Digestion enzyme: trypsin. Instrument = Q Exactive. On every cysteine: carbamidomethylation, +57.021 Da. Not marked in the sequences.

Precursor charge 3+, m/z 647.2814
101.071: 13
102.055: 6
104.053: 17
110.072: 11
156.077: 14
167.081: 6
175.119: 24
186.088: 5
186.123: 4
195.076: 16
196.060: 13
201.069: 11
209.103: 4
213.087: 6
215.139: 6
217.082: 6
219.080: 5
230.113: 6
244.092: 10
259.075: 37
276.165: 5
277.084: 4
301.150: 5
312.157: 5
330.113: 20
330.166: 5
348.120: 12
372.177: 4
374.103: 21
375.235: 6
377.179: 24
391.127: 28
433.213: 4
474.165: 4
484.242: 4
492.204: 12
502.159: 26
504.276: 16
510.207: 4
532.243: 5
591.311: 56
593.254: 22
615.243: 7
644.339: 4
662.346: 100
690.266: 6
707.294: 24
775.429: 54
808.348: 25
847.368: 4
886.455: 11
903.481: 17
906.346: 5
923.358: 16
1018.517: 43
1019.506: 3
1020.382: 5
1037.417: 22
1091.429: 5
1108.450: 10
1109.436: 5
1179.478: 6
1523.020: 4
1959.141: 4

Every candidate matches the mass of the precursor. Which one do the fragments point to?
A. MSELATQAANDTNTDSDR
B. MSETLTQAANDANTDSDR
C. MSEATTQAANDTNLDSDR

A
Totals of matched b and y ions: 13 for A, 7 for B and 5 for C.

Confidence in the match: near certain, 99%
Peaks accounted for: immonium Q (101.071), immonium E (102.055), immonium M (104.053), y1 (175.119), b2-H2O (201.069), b2 (219.080), ATQ internal (301.150), SEL-H2O internal (312.157), b3-H2O (330.113), SEL internal (330.166), b3 (348.120), y3 (377.179), y4 (492.204), y9-H2O²⁺ (510.207), b5 (532.243), y5 (593.254), y6-NH3 (690.266), y6 (707.294), y7 (808.348), y8-NH3 (906.346), y8 (923.358), y9-NH3 (1020.382), y9 (1037.417), y10-NH3 (1091.429), y10 (1108.450), y11 (1179.478)
Probably mixed in: EM[+15.9949]DQLASEVTR (2+, m/z 647.80): y2 (276.165), b2 (277.084), y3 (375.235), y4 (504.276), y5 (591.311), y6 (662.346), y7 (775.429), y9 (1018.517)